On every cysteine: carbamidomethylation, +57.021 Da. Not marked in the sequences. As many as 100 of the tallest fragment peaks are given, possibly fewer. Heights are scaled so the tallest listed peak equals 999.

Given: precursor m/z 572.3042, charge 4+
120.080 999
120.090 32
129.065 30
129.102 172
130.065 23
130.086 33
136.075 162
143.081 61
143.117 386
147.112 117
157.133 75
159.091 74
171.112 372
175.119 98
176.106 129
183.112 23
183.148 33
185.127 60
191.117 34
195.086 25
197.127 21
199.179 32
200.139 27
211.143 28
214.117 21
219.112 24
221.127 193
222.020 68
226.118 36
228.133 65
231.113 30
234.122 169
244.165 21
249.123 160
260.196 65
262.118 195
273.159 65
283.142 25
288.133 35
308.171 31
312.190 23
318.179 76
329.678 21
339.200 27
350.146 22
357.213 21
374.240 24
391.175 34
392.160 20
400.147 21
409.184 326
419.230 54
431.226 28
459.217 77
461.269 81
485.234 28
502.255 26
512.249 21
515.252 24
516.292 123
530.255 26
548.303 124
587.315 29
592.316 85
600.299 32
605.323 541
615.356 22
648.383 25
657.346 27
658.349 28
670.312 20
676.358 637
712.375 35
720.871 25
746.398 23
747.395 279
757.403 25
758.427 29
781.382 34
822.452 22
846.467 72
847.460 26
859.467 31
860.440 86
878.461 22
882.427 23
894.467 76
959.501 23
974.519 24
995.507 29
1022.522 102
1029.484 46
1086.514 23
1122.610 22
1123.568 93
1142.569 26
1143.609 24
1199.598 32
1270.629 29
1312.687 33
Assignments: 120.080 [Imm-F], 129.065 [internal AG], 129.102 [y1-H2O], 130.086 [y1-NH3], 143.081 [internal AA], 143.117 [a2], 147.112 [y1], 171.112 [b2], 191.117 [internal AF-CO], 195.086 [internal GH], 200.139 [internal QV-CO], 219.112 [internal AF], 221.127 [internal FT-CO], 228.133 [internal QV], 231.113 [internal FT-H2O], 249.123 [internal FT], 260.196 [y2], 308.171 [internal GHL], 318.179 [b3], 329.678 [y7-H2O^2+], 357.213 [y3-NH3], 374.240 [y3], 419.230 [b4], 461.269 [y4], 548.303 [y5], 587.315 [y6-H2O], 600.299 [b12^2+], 605.323 [y6], 658.349 [y7-H2O], 676.358 [y7], 720.871 [b14^2+], 747.395 [y8], 846.467 [y9], 974.519 [y10], 1086.514 [b11], 1143.609 [precursor^2+], 1199.598 [b12], 1312.687 [b13]
Hits:
1. VAFTGSTEVGHLIQVAAGSSNLK	high
Modified residues: none | Calculated monoisotopic mass: 2285.2016 Da | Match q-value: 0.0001 | Protein match: Aldehyde dehydrogenase, mitochondrial (Aldh2, P47738) | Location: 260-282 | Taxon: Mus musculus | Stretches of unproven order: V1-A2, G5-H11

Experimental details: The sample comes from Mus musculus. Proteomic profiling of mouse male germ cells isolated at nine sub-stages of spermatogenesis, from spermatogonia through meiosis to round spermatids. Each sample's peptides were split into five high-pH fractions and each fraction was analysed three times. Recorded for this sample: material: male germ cells; fraction: fraction 5. The peptides come from proteins digested with trypsin. Peptides were fragmented with HCD and the spectra were recorded on Q Exactive HF.